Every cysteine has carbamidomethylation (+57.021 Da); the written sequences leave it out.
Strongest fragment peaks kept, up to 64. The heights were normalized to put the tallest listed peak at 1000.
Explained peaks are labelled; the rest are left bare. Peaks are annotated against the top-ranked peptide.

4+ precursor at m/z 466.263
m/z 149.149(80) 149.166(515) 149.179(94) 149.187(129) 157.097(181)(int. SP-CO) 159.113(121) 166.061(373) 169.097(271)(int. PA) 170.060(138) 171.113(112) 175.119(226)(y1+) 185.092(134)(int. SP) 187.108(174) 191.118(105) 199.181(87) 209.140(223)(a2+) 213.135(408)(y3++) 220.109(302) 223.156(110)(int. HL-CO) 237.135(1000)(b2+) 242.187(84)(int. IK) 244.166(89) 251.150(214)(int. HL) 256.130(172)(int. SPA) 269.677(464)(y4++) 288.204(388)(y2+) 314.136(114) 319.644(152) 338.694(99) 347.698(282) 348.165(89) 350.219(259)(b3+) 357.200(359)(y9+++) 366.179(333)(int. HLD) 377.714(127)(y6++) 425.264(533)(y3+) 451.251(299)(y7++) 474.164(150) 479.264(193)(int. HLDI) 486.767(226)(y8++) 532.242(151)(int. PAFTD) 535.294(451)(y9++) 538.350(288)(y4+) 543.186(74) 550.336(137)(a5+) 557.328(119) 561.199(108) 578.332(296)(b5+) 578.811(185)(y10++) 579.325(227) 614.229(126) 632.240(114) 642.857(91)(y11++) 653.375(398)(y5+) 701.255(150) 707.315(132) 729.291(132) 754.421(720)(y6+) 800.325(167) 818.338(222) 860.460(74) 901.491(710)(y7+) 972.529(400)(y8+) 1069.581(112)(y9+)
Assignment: VHLDIKSPAFTDLHLR (prob. 0.99)
Modified residues: none; Molecular formula: C85H136N24O23; Share of listed intensity explained: 68%; Measured neutral mass: 1861.023 Da; Order taken from the database: V1-H2, D4-I5

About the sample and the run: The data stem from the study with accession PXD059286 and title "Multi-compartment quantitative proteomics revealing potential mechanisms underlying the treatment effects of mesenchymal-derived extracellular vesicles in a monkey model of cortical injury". Taxonomy: Macaca mulatta. Sample details: material: depleted plasma; health: cortical injury of primary motor cortex; time: 14 days after injury (before second infusion). Proteolytic enzyme: trypsin. The fragmentation method was HCD, and the measurements were made on Orbitrap Fusion Lumos.